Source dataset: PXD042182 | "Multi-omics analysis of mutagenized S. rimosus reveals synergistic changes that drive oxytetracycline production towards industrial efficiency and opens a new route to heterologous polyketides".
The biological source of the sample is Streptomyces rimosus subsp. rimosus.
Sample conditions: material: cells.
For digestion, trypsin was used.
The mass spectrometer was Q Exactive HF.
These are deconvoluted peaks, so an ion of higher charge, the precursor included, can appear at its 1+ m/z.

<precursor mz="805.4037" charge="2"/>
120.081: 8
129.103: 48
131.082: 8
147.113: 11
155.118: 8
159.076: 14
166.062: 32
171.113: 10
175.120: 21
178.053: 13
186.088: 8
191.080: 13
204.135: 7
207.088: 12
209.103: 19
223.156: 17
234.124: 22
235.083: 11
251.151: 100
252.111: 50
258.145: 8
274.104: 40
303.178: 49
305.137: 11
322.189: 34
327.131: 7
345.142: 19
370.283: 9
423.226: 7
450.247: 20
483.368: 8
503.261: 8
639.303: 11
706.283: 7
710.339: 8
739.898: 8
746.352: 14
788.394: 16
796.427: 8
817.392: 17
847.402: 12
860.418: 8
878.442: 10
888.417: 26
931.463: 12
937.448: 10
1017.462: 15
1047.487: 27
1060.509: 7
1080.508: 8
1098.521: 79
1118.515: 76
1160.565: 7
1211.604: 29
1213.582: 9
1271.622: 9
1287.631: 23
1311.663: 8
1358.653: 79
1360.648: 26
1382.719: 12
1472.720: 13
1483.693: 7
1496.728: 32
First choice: LHAQIAEHATDFEK, probability 99%
Elemental formula: C71H108N20O23 | Monoisotopic mass: 1608.7896 Da | Error: +2.0 ppm | Bond coverage: 10 of 13 | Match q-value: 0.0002 | Precursor neutral mass: 1608.793 Da
Matched peaks: y1 +K at 147.113 | y3 +FE at 423.226 | y5 +TD at 639.303 | y6 +A at 710.339 | y7 +H at 847.402 | y9 +AE at 1047.487 | y10 +I at 1160.565 | y13 +HAQ at 1496.728 | b2 +LH at 251.151 | b3 +A at 322.189 | b4 +Q at 450.247 | y1-H2O at 129.103 | y2-H2O at 258.145 | a2 at 223.156 | F immonium at 120.081